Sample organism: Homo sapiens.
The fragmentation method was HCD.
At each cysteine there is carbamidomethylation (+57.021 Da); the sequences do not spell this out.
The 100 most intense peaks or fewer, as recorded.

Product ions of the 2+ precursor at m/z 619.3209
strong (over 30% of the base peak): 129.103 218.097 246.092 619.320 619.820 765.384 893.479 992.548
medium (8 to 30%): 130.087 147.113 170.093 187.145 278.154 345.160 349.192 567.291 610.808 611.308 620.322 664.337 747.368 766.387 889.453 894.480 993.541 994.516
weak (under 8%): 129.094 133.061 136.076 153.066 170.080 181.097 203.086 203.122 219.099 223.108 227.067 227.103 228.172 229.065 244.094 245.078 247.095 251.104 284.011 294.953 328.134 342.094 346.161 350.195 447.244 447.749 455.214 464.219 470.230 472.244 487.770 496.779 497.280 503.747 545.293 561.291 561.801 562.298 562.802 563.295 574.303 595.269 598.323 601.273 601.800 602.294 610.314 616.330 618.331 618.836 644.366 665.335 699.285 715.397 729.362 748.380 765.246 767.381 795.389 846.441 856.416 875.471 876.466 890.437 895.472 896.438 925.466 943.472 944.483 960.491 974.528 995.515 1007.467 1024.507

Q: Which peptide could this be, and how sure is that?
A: KDTKTTVDAMK [0.90]

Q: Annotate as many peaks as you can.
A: 129.10 y1-H2O, 130.09 y1-NH3, 147.11 y1, 227.10 b2-NH3, 278.15 y2, 349.19 y3, 350.20 y3 isotope, 447.24 y8 2+, 447.75 y8 2+ isotope, 464.22 y4, 472.24 b9-NH3 2+, 664.34 y6, 665.34 y6 isotope, 747.37 y7-H2O, 765.38 y7, 766.39 y7 isotope, 875.47 y8-H2O, 876.47 y8-H2O isotope, 893.48 y8, 894.48 y8 isotope, 943.47 b9-NH3, 944.48 b9-NH3 isotope

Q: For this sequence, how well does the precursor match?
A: The theoretical value, m/z 619.3265, yields a relative error of -9.0 ppm.

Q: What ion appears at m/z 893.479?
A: The annotation at m/z 893.479 is y8, which stands for the last 8 residues (KTTVDAMK), charge 1+.